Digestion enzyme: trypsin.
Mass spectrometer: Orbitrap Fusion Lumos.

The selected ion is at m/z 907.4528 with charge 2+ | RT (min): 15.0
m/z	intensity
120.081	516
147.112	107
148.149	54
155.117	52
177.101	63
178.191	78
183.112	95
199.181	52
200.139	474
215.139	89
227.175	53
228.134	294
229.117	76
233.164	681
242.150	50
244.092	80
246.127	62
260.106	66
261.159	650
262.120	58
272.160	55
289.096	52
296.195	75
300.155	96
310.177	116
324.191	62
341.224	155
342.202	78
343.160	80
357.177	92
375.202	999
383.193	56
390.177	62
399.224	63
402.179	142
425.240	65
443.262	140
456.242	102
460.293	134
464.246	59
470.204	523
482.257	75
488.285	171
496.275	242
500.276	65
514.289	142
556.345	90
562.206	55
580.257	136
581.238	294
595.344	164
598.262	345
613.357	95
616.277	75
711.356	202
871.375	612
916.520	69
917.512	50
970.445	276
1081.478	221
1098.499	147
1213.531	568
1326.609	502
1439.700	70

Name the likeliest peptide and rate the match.
FLNILDQVC[Carbamidomethyl]IQC[Carbamidomethyl]YK (0.99)

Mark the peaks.
120.081 [F immonium]; 147.112 [y1]; 199.181 [internal IL-CO]; 200.139 [internal LN-CO]; 227.175 [internal IL]; 228.134 [internal LN]; 229.117 [internal LD]; 233.164 [a2]; 242.150 [internal IQ]; 244.092 [internal DQ]; 260.106 [internal VC[Carbamidomethyl]]; 261.159 [b2]; 289.096 [internal QC[Carbamidomethyl]]; 310.177 [y2]; 342.202 [internal ILD]; 343.160 [internal DQV]; 357.177 [internal LDQ]; 375.202 [b3]; 402.179 [internal C[Carbamidomethyl]IQ]; 456.242 [internal NILD]; 460.293 [a4]; 470.204 [y3]; 488.285 [b4]; 562.206 [internal C[Carbamidomethyl]IQC[Carbamidomethyl]]; 580.257 [y4-H2O]; 581.238 [y4-NH3]; 598.262 [y4]; 711.356 [y5]; 871.375 [y6]; 970.445 [y7]; 1081.478 [y8-NH3]; 1098.499 [y8]; 1213.531 [y9]; 1326.609 [y10]; 1439.700 [y11]

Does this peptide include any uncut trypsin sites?
Count: 0.

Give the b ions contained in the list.
b2, b3 and b4.